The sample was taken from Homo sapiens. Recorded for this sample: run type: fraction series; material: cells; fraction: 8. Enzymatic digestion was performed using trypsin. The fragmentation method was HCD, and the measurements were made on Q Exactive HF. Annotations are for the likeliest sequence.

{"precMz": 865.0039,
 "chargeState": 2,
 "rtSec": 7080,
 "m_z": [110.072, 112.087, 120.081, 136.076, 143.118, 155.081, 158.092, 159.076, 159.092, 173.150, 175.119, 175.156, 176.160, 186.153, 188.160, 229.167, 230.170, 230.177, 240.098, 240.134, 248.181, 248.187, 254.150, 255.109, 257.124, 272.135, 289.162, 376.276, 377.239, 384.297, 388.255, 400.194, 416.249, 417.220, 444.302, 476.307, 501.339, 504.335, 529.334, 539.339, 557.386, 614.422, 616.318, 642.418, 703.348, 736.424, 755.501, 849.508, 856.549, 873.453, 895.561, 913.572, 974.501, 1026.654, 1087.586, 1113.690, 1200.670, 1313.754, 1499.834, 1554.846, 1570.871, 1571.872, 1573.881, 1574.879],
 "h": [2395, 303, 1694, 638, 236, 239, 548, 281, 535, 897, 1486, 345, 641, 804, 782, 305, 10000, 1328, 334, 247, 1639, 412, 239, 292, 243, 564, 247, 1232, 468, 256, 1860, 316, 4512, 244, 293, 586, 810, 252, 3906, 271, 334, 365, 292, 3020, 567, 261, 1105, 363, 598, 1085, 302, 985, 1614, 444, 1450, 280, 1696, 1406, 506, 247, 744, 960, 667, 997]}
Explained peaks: 175.119: y1, 289.162: y2, 417.220: y3, 616.318: y5, 703.348: y6, 873.453: y8, 974.501: y9, 1087.586: y10, 1200.670: y11, 1313.754: y12, 416.249: b1, 529.334: b2, 642.418: b3, 755.501: b4, 856.549: b5, 913.572: b6, 1026.654: b7, 1113.690: b8, 158.092: y1-NH3, 272.135: y2-NH3, 400.194: y3-NH3, 895.561: b6-H2O, 388.255: a1, 501.339: a2, 614.422: a3, 159.076: internal TG, 257.124: internal QQ, 112.087: R-NH3 immonium, 159.092: W immonium, 230.170: tag ion
Candidates, best first:
  [TMT6plex]-WLLLTGISAQQNR | high
Modifications: a TMT 6/10/11-plex tag on the N-terminus | Matched intensity: 65% | Backbone bonds with an ion: 11 of 12 | Taxon: Homo sapiens | Stretches of unproven order: A9-Q10